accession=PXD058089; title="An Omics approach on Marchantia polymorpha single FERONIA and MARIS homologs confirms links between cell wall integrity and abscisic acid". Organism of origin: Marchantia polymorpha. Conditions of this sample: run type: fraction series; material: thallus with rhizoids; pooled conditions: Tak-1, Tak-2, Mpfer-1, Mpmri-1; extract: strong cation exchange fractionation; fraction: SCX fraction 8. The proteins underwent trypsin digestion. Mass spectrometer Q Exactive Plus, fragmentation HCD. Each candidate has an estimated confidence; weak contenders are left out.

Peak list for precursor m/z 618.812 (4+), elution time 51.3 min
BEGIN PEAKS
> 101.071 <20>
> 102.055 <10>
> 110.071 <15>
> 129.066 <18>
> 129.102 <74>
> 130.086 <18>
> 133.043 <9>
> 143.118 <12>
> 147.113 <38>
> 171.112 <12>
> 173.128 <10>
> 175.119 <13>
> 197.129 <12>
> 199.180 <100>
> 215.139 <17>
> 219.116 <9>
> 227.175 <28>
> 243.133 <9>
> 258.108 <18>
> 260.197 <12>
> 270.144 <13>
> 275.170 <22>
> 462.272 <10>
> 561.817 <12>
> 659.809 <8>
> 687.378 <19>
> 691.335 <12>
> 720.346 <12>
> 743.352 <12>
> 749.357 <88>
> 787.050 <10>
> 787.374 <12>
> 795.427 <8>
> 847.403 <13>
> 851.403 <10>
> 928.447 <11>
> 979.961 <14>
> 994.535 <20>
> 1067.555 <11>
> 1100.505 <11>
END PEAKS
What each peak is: y1 +K (147.113), y2 +I (260.197), y4 +AM (462.272), y8 (928.447), y10 +GN[+0.9840] (1100.505), y15^2+ (851.403), y17^2+ +EQ (979.961), y18^3+ +I (691.335), y19^3+ +S (720.346), y20^3+ +S (749.357), y21^3+ +I (787.050), b2 +II (227.175), y1-18 (129.102), y1-17 (130.086), a2 (199.180), internal VA-28 (143.118), internal VA (171.112), internal IE-28 (215.139), internal IE (243.133), internal EQ (258.108), immonium Q (101.071), immonium E (102.055), immonium H (110.071)
Call: IISSIEQKEESKGN[+0.9840]DDHVAMIK
Estimated confidence: 95%
Theoretical neutral mass: 2471.2214 Da
Bonds covered: 11 of 21
Stretches of unproven order: E6-Q7, K8-K12, G13-N14, D15-V18, A19-M20